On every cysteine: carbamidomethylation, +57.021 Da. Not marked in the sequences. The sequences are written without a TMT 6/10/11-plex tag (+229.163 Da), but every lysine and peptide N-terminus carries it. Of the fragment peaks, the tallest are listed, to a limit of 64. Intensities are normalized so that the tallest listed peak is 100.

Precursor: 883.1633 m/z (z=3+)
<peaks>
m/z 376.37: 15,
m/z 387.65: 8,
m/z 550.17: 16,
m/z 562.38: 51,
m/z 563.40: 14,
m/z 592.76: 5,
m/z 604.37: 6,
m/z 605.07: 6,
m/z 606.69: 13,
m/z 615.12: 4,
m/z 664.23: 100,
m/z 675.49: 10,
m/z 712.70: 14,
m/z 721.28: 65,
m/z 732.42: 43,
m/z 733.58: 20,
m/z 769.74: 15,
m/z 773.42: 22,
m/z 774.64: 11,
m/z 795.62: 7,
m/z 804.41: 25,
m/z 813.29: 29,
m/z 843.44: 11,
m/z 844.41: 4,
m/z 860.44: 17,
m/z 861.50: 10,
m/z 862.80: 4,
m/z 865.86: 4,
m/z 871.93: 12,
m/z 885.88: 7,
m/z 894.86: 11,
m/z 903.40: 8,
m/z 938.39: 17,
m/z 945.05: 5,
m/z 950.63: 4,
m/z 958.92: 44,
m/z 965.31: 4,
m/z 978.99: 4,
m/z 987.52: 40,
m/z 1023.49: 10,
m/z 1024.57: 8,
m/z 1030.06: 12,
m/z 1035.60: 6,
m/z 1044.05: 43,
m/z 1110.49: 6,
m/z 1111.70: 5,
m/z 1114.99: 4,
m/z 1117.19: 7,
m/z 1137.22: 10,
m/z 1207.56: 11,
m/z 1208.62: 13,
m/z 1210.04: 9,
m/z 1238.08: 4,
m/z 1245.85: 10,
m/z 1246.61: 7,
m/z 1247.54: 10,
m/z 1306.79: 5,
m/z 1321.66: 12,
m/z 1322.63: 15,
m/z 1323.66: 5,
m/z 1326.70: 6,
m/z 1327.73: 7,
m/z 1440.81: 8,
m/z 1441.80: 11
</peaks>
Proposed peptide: WKPPMIDNPSYQGIWK
P(correct): 99%
Chemical formula: C117[13C]12H194N25[15N]3O29S | Calculated monoisotopic mass: 2646.4601 Da | Share of listed intensity explained: 71% | Protein's organism: Homo sapiens | Measured neutral mass: 2646.468 Da
Matched peaks: y1 376.37, y2 562.38, y3 675.49, y4 732.42, y5 860.44, y6 1023.49, y7 1110.49, y8 1207.56, y8^2+ 604.37, y9 1321.66, y14^2+ 938.39, b2 773.42, b7 1326.70, b7^2+ 664.23, b8 1440.81, b8^2+ 721.28, b9^2+ 769.74, b10^2+ 813.29, b11^2+ 894.86, b12^2+ 958.92, b13^2+ 987.52, b14^2+ 1044.05, y5-NH3 843.44, b4-NH3 950.63, b10-NH3^2+ or b10-H2O^2+ 804.41, y2 isotope 563.40, y4 isotope 733.58, y5-NH3 isotope 844.41, y5 isotope 861.50

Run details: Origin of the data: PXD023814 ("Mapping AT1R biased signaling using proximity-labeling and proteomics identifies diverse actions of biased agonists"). Sample: Homo sapiens. Sample details: material: cells (streptavidin-enriched proximity-labeled proteins); genotype: doxycycline-inducible AT1R-APEX overexpression; extract: biotin-streptavidin enrichment; method: TMT multiplexed labeling, Orbitrap. Enzyme used for proteolysis: trypsin. Fragmentation method: CID. MS2 resolution: low (0.5 m/z tolerance).